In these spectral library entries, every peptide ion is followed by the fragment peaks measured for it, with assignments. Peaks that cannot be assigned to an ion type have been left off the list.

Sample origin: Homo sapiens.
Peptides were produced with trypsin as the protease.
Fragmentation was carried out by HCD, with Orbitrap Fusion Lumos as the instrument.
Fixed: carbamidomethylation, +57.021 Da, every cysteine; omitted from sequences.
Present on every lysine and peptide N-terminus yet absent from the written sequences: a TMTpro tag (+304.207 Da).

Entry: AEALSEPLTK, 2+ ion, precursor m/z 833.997
305.215 126 intact tag
376.252 368 b1
451.320 300 y1
505.295 323 b2
552.368 279 y2
576.332 531 b3
689.416 347 b4
762.505 999 y4
776.448 213 b5
873.536 83 y5-H2O
877.495 100 a6
878.495 101 a6 M+1
887.480 126 b6-H2O
891.547 68 y5
905.491 494 b6
906.493 495 b6 M+1
978.578 234 y6
1091.661 56 y7
1115.624 99 b8
Estimated confidence: confident, 99%

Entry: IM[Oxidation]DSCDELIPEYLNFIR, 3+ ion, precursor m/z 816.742
175.119 55 y1
199.108 58 internal-PE-CO
227.103 85 internal-PE
245.077 97 internal-DE
276.065 64 internal-CD
288.203 15 y2
358.161 16 internal-DEL
363.097 17 internal-DSC
390.166 53 internal-PEY
390.304 23 a1
405.108 46 internal-CDE
418.299 119 b1
435.272 19 y3
478.124 19 internal-DSCD
503.251 16 internal-IPEY
526.283 66 y8²⁺
532.288 16 y4-NH3
549.315 47 y4
565.335 104 b2
616.364 26 b3-CH4SO
617.293 14 internal-PEYLN
662.399 50 y5
680.362 109 b3
703.395 17 b4-CH4SO
749.383 36 b4-H2O
764.362 20 internal-PEYLNF
767.394 152 b4
825.462 162 y6
899.430 14 a5
909.414 18 b5-H2O
927.424 96 b5
954.504 87 y7
978.453 34 b6-CH4SO
1034.534 32 y8-NH3
1042.451 104 b6
1051.556 999 y8
1107.495 86 b7-CH4SO
1143.498 22 a7
1164.640 83 y9
1171.493 276 b7
1220.579 56 b8-CH4SO
1256.582 24 a8
1277.724 24 y10
1278.728 27 y10 M+1
1284.577 132 b8
1333.662 20 b9-CH4SO
1397.661 21 b9
Estimated confidence: confident, 99%

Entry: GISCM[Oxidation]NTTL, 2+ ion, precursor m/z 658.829
215.139 81 y2-H2O
233.149 355 y2
305.214 81 intact tag
316.186 55 y3-H2O
362.236 217 b1
422.116 56 internal-CM[Oxidation]N
447.325 177 a2
475.320 728 b2
534.357 89 a3
544.342 146 b3-H2O
562.352 851 b3
694.388 195 a4
704.372 176 b4-H2O
722.383 999 b4
805.420 222 b5-CH4SO
869.418 477 b5
919.463 266 b6-CH4SO
983.461 297 b6
Estimated confidence: confident, 99%

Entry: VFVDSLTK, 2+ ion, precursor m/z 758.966
120.081 52 Imm-F
305.214 356 intact tag
376.288 376 a1
404.283 999 b1
451.321 528 y1
523.357 57 a2
551.352 510 b2
552.368 539 y2
622.425 73 a3
650.420 391 b3
665.453 178 y3
734.475 38 y4-H2O
749.960 179 precursor-H2O²⁺
752.484 725 y4
765.447 789 b4
834.467 58 b5-H2O
852.479 303 b5
867.511 452 y5
937.565 66 a6
947.553 144 b6-H2O
965.563 329 b6
1048.598 81 b7-H2O
1066.610 286 b7
1095.639 55 y7-H2O
1113.647 713 y7
Estimated confidence: confident, 99%

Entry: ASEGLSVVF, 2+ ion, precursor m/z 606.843
120.081 113 Imm-F
159.113 35 internal-SV-CO
166.086 92 y1
171.149 32 internal-VV-CO
187.108 28 internal-SV
199.144 25 internal-VV
265.155 161 y2
305.215 18 intact tag
376.252 88 b1
445.273 17 b2-H2O
463.284 67 b2
574.317 16 b3-H2O
592.327 228 b3
631.337 76 b4-H2O
649.348 558 b4
734.436 61 a5
762.432 267 b5
821.469 43 a6
831.453 999 b6-H2O
849.464 603 b6
920.537 59 a7
930.522 171 b7-H2O
948.532 126 b7
Estimated confidence: confident, 99%